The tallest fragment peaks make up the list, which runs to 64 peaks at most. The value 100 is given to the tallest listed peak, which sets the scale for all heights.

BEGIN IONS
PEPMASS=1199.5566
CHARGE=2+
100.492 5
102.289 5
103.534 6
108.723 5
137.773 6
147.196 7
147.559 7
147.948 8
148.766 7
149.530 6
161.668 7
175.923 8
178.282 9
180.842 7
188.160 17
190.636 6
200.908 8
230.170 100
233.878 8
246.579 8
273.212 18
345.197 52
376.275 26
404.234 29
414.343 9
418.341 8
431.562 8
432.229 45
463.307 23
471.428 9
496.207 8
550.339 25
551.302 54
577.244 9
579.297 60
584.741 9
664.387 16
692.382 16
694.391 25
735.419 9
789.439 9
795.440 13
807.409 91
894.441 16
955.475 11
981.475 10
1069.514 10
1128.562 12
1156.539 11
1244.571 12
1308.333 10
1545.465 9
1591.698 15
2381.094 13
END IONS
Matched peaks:
230.170 → tag ion
345.197 → b1
376.275 → y1
404.234 → a2
432.229 → b2
463.307 → y2
550.339 → y3
551.302 → a3
579.297 → b3
664.387 → a4
692.382 → b4
694.391 → y5
795.440 → y6
807.409 → b5
894.441 → b6
955.475 → y7
981.475 → b7
1069.514 → y8
1156.539 → y9
1591.698 → y14
Candidate sequences:
  [TMT6plex]-DSFIDSSSSSSNC[Carbamidomethyl]TSGSSK[TMT6plex] [near certain]
PTMs: a TMT 6/10/11-plex tag on the N-terminus, carbamidomethylation on C13 and a TMT 6/10/11-plex tag on K19
Elemental formula: C90[13C]8H158N24[15N]2O41S
Monoisotopic mass: 2397.1008 Da
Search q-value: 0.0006
From protein: Ataxin-2 (Atxn2, O70305)
Protein's organism: Mus musculus
Precursor neutral mass: 2397.099 Da
Order taken from the database: S15-G16

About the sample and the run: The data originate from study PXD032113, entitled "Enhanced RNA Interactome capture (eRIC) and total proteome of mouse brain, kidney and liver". organism=Mus musculus. Digestion was done with trypsin. The experiment used Orbitrap Fusion Lumos as its mass spectrometer.